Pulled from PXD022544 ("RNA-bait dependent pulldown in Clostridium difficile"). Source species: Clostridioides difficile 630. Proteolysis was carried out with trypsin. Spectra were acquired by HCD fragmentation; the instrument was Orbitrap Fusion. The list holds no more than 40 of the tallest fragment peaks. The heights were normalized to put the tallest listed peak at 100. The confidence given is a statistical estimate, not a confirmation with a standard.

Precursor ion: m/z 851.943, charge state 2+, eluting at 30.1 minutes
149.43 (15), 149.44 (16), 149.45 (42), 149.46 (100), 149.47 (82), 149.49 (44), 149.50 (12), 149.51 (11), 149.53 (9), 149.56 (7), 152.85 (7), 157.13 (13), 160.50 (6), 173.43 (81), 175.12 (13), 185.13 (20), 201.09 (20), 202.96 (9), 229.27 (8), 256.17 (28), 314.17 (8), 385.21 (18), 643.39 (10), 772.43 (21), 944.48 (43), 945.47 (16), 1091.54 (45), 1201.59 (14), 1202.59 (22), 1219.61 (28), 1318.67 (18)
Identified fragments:
- 175.12: y1 +R
- 643.39: y5
- 772.43: y6 +E
- 944.48: y8 +GD
- 1091.54: y9 +F
- 1219.61: y10 +Q
- 1318.67: y11 +V
- 185.13: b2 +AL
- 256.17: b3 +A
- 385.21: b4 +E
- 1201.59: y10-18
- 1202.59: y10-17
- 157.13: a2
- 314.17: internal LAE
Matches: {"ALAEVQFGDENQIIR": 0.99}
Modified residues: none; Monoisotopic mass: 1701.8686 Da; From protein: Class III stress response-related ATPase, AAA+ superfamily (clpC, Q18CA9); Species: Clostridioides difficile; Measured neutral mass: 1701.871 Da